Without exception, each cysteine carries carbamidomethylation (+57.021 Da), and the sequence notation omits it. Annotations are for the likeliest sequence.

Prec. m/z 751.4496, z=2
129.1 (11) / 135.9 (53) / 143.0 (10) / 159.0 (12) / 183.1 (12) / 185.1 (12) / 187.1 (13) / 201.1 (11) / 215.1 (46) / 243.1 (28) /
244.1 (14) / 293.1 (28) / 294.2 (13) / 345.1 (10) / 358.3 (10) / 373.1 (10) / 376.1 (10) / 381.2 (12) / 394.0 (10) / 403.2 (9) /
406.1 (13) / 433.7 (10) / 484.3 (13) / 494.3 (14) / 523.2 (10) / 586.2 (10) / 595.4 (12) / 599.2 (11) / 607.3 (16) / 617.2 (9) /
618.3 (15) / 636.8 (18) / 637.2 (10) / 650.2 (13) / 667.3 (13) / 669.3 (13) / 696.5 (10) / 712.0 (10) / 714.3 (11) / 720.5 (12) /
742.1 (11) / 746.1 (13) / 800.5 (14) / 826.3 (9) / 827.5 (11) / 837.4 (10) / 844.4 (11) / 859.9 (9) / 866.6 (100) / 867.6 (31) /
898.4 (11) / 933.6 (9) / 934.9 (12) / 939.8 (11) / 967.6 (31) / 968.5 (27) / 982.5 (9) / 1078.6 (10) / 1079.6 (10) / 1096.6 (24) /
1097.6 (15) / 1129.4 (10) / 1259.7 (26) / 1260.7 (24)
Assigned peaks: 373.1 is y3 +LIK; 866.6 is y8; 967.6 is y9 +T; 484.3 is y9²⁺; 1096.6 is y10 +E; 1259.7 is y11 +Y; 243.1 is b2 +EI; 406.1 is b3 +Y; 129.1 is y1-H2O; 1078.6 is y10-H2O; 1079.6 is y10-NH3; 618.3 is b5-H2O; 215.1 is a2; 135.9 is immonium Y; 867.6 is y8 M+1; 1097.6 is y10 M+1; 1260.7 is y11 M+1
Call: EIYETPGLLLLIK
Reliability: very strong, 99%
Other possibilities: none
Mass error: +2.9 ppm; Cleavages seen: 5 of 12; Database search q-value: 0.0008; Observed mass: 1500.885 Da; Stretches of unproven order: E1-I2, P6-L10, L11-K13

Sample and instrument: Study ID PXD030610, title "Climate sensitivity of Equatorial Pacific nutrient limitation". Sample details: organism: marine plankton community; material: filtered near-surface seawater particles. The peptides result from digestion with trypsin. MS instrument: Orbitrap Fusion. MS2 resolution: low (0.5 m/z tolerance).